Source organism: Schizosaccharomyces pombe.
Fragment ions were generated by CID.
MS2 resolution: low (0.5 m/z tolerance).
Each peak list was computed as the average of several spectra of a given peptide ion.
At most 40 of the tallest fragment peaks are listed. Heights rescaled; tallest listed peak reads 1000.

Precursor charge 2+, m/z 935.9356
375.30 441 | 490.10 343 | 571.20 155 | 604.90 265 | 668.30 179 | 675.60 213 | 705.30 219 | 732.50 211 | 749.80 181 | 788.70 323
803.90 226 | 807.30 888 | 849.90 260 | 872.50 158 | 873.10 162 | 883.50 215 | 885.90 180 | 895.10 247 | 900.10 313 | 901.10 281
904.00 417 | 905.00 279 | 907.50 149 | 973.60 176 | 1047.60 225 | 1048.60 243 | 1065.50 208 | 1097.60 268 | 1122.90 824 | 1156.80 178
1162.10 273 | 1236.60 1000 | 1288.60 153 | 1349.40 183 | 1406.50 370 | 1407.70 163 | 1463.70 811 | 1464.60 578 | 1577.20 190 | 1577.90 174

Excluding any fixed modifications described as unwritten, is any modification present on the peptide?
Yes. To be listed: oxidation on M1.

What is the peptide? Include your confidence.
1. M(+15.99)FIGGLNWETTDDSLR - firm, 99%

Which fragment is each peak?
m/z 375.30: y3
m/z 490.10: y4
m/z 807.30: y7
m/z 1236.60: y10
m/z 1349.40: y11
m/z 675.60: y11^2+
m/z 1406.50: y12
m/z 1463.70: y13
m/z 788.70: y14^2+
m/z 907.50: a8
m/z 732.50: y13^2+ or b7-NH3
m/z 1407.70: y12 isotope
m/z 1464.60: y13 isotope